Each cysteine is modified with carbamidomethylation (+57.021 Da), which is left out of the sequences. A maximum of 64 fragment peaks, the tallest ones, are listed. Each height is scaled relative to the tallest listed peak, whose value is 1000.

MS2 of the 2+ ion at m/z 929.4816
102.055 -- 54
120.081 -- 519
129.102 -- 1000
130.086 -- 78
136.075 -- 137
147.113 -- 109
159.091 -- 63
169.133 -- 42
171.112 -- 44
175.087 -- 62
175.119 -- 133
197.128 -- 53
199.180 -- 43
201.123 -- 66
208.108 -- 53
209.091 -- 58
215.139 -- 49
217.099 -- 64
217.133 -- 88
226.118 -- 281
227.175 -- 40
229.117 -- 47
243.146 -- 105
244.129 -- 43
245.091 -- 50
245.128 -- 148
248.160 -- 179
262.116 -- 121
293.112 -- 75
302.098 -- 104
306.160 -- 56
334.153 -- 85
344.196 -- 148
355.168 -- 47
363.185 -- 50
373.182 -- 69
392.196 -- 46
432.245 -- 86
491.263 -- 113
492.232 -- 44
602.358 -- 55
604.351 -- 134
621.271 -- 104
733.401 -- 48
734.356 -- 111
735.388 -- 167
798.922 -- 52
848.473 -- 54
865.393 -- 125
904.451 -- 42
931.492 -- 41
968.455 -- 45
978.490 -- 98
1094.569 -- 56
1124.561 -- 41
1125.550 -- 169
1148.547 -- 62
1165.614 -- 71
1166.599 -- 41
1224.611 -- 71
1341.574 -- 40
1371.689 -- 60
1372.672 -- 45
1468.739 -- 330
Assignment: FNKPFVFLMIEQ(deam)N(deam)TK
ID confidence: confident, 99%
PTMs: deamidation on Q12 and deamidation on N13; Formula: C88H132N18O24S; Order taken from the database: F1-N2
Ion assignments: 129.102 [y(1)-H2O]; 120.081 [imm. F]; 1468.739 [y(12)]; 248.160 [y(2)]; 1125.550 [y(9)]; 735.388 [internal PFVFLM]; 344.196 [internal PFV]; 604.351 [internal PFVFL]; 865.393 [y(7)]; 262.116 [b(2)]; 491.263 [internal PFVF]; 734.356 [y(6)]; 147.113 [y(1)]; 621.271 [y(5)]; 978.490 [y(8)]; 130.086 [y(1)-NH3]; 1224.611 [y(10)]; 373.182 [b(3)-NH3]; 1371.689 [y(11)]; 102.055 [imm. E]; 798.922 [y(13)++]; 363.185 [y(3)]; 245.091 [b(2)-NH3]; 733.401 [b(6)]; 492.232 [y(4)]

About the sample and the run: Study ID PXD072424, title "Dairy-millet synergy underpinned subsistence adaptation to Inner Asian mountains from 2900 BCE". Taxon: Homo sapiens. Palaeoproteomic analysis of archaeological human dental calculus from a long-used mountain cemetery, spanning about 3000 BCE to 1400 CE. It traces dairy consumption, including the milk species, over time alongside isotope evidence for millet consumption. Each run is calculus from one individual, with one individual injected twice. Experimental condition: material: dental calculus; extract: EDTA demineralization, FASP tryptic digest. The protein sample was treated with trypsin for digestion. Spectrometer: Q Exactive HF.